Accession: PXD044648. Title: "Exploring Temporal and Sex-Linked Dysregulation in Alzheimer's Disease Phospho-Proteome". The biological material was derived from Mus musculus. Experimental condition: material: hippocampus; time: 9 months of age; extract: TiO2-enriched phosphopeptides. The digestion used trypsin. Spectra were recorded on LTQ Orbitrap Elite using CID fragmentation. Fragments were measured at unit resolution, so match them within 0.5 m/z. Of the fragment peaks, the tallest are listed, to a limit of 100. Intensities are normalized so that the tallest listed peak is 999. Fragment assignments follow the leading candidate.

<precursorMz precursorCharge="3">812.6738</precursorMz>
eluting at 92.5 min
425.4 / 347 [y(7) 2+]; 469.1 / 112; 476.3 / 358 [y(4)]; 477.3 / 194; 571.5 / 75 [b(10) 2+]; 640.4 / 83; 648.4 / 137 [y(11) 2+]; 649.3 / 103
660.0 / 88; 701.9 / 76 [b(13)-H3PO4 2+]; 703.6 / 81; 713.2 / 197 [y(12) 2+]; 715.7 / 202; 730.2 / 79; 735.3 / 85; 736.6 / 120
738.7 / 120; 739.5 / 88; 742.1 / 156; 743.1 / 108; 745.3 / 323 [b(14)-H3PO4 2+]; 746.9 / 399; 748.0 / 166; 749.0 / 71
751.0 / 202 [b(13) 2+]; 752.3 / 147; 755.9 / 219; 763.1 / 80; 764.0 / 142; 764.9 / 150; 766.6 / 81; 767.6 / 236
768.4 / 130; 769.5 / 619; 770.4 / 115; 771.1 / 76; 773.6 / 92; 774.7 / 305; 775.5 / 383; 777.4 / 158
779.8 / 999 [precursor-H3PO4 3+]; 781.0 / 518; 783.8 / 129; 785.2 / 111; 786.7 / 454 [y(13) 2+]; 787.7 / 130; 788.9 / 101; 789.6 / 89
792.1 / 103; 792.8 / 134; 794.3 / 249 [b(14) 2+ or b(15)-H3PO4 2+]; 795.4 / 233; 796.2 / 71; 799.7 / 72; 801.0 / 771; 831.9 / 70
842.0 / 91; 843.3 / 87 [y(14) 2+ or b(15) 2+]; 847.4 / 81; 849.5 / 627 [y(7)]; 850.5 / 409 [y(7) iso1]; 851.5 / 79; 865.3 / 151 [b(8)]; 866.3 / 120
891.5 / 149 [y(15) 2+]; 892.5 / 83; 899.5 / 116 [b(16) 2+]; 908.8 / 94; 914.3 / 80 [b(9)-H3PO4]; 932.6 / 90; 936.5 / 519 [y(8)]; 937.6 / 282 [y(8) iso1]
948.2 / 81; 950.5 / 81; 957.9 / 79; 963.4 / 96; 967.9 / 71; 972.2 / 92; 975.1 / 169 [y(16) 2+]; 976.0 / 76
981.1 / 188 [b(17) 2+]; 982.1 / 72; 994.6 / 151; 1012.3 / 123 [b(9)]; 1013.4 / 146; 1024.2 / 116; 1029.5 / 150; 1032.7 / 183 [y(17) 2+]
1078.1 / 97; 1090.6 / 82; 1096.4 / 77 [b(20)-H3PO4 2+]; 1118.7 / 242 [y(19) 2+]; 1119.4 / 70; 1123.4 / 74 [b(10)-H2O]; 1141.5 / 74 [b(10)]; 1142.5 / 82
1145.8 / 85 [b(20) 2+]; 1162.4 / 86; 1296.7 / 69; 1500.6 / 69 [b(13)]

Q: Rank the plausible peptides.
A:
* [+42.0106]-ASGDDS[+79.9663]PIFEDDESPLYSLEK: probable
* [+42.0106]-AS[+79.9663]GDDSPIFEDDESPLYSLEK: outside chance

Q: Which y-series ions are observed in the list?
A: y4, y7, y8, y11, y12, y13, y15, y16, y17 and y19.